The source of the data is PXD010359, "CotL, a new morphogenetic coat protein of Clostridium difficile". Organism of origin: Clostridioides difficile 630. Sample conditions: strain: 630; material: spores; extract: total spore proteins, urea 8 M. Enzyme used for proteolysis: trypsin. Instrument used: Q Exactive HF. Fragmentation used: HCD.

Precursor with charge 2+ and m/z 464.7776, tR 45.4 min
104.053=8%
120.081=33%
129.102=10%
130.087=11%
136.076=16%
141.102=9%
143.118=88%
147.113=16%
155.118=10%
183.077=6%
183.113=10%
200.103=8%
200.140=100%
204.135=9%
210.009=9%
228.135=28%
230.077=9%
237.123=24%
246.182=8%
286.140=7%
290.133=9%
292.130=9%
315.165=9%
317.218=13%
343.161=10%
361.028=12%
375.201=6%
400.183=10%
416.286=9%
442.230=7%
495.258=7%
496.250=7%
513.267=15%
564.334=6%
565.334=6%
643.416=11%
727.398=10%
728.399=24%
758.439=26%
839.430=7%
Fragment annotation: {"y1 +K": 147.113, "y2 +V": 246.182, "y3 +A": 317.218, "y4 +V": 416.286, "y6 +NI": 643.416, "y7 +D": 758.439, "b2 +(+57.02)-ID": 286.140, "b3 +N": 400.183, "b4 +I": 513.267, "y1-H2O": 129.102, "y1-NH3": 130.087, "b4-H2O": 495.258, "a1": 143.118, "int. DNI": 343.161, "int. DNIV": 442.230}
Possible identities:
  (+57.02)-IDNIVAVK (very likely, 90%)
Calculated mass: 927.5389 Da | Error: +1.8 ppm | Explained intensity: 39% | Cleavages seen: 7 of 7 | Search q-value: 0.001 | Observed mass: 927.541 Da | Stretches of unproven order: none